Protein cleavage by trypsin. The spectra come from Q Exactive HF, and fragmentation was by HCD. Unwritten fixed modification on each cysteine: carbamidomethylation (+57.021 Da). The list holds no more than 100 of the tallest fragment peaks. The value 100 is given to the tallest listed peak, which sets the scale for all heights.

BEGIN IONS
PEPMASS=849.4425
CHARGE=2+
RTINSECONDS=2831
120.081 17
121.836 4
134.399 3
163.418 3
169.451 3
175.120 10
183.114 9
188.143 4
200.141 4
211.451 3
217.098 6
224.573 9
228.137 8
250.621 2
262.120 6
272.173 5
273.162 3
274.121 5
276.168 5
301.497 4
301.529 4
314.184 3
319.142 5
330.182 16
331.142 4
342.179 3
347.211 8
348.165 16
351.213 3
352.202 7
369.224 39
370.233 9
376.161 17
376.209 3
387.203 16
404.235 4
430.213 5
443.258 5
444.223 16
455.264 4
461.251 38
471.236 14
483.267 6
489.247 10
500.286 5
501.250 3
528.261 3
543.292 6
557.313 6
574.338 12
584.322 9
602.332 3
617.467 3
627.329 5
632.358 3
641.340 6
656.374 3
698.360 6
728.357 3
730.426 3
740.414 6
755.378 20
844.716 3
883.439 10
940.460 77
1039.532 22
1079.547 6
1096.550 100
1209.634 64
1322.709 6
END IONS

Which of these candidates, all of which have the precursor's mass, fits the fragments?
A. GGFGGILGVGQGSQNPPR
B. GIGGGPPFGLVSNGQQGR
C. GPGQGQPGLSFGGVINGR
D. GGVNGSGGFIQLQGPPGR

A fits best. b and y ion matches: 17 for A, 3 for B, 1 for C and 2 for D.

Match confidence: 0.99
Fragment assignments:
120.081,Imm-F
175.120,y(1)
228.137,int. GGI
262.120,b(3)
272.173,y(2)
319.142,b(4)
342.179,int. GVGQ
348.165,a(5)
351.213,y(3)-H2O
352.202,y(3)-NH3
369.224,y(3)
376.161,b(5)
461.251,a(6)
471.236,b(6)-H2O
483.267,y(4)
489.247,b(6)
574.338,a(7)
584.322,b(7)-H2O
602.332,b(7)
641.340,b(8)-H2O
698.360,y(6)
740.414,b(9)-H2O
755.378,y(7)
883.439,y(8)
940.460,y(9)
1039.532,y(10)
1096.550,y(11)
1209.634,y(12)
1322.709,y(13)